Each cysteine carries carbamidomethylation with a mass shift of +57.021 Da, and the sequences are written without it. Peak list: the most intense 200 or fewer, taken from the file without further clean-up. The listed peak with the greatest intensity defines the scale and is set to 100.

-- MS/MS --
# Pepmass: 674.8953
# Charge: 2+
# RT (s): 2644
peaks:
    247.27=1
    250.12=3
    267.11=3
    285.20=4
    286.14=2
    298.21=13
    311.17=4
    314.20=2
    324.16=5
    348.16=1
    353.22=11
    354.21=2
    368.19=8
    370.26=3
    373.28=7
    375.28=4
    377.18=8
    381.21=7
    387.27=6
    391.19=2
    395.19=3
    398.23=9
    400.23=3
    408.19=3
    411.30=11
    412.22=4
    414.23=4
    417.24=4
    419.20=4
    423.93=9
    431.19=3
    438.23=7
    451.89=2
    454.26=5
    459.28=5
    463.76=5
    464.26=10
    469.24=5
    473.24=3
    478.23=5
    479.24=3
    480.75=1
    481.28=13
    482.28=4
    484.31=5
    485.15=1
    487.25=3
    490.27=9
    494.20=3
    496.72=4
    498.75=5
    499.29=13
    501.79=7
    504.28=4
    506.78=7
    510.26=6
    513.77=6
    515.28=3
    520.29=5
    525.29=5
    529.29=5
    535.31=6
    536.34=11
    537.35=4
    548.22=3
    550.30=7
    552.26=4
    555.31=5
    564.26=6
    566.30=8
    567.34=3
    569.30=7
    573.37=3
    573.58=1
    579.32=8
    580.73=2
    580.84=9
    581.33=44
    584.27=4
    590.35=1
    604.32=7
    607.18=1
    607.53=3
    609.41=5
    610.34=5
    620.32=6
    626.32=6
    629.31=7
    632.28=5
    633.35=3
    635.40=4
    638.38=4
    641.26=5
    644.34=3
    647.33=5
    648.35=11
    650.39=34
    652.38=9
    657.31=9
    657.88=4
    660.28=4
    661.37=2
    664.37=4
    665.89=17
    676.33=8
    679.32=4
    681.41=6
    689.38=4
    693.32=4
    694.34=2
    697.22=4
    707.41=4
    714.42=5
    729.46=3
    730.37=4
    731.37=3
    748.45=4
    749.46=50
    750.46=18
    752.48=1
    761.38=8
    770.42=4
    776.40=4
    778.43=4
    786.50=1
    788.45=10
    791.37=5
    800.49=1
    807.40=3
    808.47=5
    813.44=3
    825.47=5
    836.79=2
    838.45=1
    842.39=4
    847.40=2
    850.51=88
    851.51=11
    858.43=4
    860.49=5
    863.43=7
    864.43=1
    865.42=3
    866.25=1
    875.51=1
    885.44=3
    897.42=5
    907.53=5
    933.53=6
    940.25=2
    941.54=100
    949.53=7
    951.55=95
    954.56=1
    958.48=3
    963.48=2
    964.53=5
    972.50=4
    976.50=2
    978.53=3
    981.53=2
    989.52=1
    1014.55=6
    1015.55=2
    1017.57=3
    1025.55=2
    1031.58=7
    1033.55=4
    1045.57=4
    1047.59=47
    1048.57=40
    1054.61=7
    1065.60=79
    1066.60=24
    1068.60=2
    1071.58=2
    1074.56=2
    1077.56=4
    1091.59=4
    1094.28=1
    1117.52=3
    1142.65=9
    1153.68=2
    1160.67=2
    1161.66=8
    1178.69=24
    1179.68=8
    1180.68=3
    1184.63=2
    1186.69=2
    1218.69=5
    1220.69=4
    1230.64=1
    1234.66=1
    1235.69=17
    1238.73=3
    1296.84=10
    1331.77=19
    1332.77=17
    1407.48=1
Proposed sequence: LGLNTTVNYILK, 0.99
PTMs: none; Formula: C62H105N15O18; Error: -0.1 ppm; Bonds covered: 9 of 11; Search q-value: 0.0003; Organism: Flavobacterium johnsoniae; Specificity: one end was not made by the enzyme
Fragment annotation: 373.28 (y3 +ILK), 536.34 (y4 +Y), 650.39 (y5 +N), 749.46 (y6 +V), 850.51 (y7 +T), 951.55 (y8 +T), 1065.60 (y9 +N), 1178.69 (y10 +L), 1235.69 (y11 +G), 398.23 (b4), 499.29 (b5 +T), 813.44 (b8 +TVN), 976.50 (b9 +Y), 633.35 (y5-NH3), 417.24 (y7-NH3(2+)), 1047.59 (y9-H2O), 1048.57 (y9-NH3), 1160.67 (y10-H2O), 1161.66 (y10-NH3), 580.84 (y10-H2O(2+)), 581.33 (y10-NH3(2+)), 1218.69 (y11-NH3), 381.21 (b4-NH3), 481.28 (b5-H2O), 1071.58 (b10-H2O), 665.89 (precursor-H2O(2+)), 377.18 (internal VNY), 478.23 (internal TVNY), 490.27 (internal VNYI), 504.28 (internal NYIL), 479.24 (internal TVNY isotope), 482.28 (b5-H2O isotope), 750.46 (y6 isotope), 851.51 (y7 isotope), 1066.60 (y9 isotope), 1179.68 (y10 isotope), 1180.68 (y10 2nd isotope)

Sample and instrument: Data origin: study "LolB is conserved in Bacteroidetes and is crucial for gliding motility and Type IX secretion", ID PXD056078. Taxon: Flavobacterium johnsoniae. The digest was prepared with trypsin. MS/MS acquired on timsTOF Pro.